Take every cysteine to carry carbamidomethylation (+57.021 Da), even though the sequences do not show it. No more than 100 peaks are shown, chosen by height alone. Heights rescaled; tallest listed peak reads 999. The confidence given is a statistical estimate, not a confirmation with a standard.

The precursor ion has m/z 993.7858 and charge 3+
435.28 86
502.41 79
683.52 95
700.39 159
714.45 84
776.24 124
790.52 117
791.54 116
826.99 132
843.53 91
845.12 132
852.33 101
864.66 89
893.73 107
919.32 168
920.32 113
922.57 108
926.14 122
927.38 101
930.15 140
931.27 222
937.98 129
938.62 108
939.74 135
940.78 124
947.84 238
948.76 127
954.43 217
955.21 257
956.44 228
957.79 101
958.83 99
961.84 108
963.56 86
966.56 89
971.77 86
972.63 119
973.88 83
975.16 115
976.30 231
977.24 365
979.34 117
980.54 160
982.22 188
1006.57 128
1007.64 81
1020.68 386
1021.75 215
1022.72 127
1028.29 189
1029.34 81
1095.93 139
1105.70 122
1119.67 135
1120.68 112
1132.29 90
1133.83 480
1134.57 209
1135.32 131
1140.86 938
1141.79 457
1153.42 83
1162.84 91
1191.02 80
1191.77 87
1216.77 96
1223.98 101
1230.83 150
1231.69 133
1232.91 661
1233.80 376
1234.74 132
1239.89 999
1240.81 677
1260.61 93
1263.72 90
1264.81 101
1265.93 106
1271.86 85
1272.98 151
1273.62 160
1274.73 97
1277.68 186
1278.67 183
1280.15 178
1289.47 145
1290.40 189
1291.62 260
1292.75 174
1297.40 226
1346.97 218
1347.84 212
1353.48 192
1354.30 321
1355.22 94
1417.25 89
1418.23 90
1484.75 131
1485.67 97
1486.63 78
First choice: unassigned
Observed mass: 2978.336 Da

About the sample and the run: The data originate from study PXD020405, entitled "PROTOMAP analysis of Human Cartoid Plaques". This one is from Homo sapiens. The sample: material: carotid atherosclerotic plaque tissue; clinical group: carotid atherosclerosis; method: SDS-PAGE in-gel tryptic digest, label-free LC-MS/MS; fraction: gel band 3. The proteins had been digested by trypsin. The fragmentation method was CID. MS2 resolution: low (0.5 m/z tolerance).